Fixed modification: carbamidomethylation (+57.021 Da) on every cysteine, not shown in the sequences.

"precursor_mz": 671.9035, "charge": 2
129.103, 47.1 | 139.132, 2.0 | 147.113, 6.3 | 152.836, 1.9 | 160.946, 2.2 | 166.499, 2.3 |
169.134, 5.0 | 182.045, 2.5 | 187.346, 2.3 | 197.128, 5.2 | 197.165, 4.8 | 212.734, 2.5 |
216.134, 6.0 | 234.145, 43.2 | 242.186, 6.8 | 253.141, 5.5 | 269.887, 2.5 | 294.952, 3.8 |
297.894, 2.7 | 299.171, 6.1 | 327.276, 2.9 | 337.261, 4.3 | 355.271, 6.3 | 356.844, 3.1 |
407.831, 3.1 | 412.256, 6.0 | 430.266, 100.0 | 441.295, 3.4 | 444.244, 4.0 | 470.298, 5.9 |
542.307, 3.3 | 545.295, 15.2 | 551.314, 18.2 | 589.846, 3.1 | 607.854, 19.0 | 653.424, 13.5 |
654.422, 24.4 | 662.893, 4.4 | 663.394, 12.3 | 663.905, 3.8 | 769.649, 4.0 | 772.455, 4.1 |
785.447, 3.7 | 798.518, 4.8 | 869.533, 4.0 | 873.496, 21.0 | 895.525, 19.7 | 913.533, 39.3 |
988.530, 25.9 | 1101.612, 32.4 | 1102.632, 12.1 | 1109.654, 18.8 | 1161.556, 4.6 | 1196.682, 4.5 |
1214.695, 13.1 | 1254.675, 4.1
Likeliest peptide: KLIDTVKDPVSK (prob. 0.99)
Calculated mass: 1341.7868 Da
Precursor error: +4.2 ppm
Matched intensity: 80%
Order not shown by the fragments: V6-K7, P9-V10
Annotated peaks: 129.10 [y1-H2O], 147.11 [y1], 169.13 [int(PV-CO)], 197.13 [int(PV)], 216.13 [y2-H2O], 234.15 [y2], 242.19 [b2], 327.28 [a3], 337.26 [b3-H2O], 355.27 [b3], 412.26 [y4-H2O], 430.27 [y4], 444.24 [int(DTVK)], 470.30 [b4], 542.31 [y10-H2O++], 545.30 [y5], 551.31 [y10++], 589.85 [b11-H2O++], 607.85 [y11++], 662.89 [prec-H2O++], 663.39 [prec-NH3++], 772.46 [y7], 798.52 [b7], 873.50 [y8], 895.53 [b8-H2O], 913.53 [b8], 988.53 [y9], 1101.61 [y10], 1109.65 [b10], 1196.68 [b11], 1214.70 [y11]

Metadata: The material is from Homo sapiens. Ions fragmented via HCD.